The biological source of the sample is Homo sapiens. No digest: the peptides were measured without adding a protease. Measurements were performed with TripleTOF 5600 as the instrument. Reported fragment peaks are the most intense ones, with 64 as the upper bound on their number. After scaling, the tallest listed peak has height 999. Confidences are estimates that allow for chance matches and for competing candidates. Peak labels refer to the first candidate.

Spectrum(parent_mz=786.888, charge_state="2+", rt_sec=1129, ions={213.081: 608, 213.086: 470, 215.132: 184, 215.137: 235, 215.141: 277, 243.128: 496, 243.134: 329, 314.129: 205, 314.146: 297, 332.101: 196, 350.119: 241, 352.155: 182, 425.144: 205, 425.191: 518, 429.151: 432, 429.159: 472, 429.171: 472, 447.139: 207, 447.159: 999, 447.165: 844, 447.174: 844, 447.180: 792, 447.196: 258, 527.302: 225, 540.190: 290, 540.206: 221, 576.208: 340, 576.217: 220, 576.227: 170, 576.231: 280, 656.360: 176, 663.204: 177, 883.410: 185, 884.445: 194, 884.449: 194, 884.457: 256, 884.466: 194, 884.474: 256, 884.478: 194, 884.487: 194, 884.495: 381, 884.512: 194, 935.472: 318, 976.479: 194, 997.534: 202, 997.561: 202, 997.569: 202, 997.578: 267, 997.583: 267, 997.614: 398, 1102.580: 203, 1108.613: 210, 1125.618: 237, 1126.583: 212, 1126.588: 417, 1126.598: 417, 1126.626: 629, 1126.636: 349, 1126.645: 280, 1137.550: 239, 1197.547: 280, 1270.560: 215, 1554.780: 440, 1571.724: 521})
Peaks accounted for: y3 +DTD (350.119) | y4 +P (447.174) | y5 +E (576.217) | b2 +LE (243.134) | b8 (884.474) | b9 +I (997.561) | b10 +E (1126.598) | y4-H2O (429.159) | a2 (215.141)
Proposed peptide: LEIDKEGVIEPDTD
Estimated confidence: 0.90
Elemental formula: C67H109N15O28
Neutral mass: 1571.761 Da
Residues the ladder does not order: L1-E2, I3-V8, D12-D14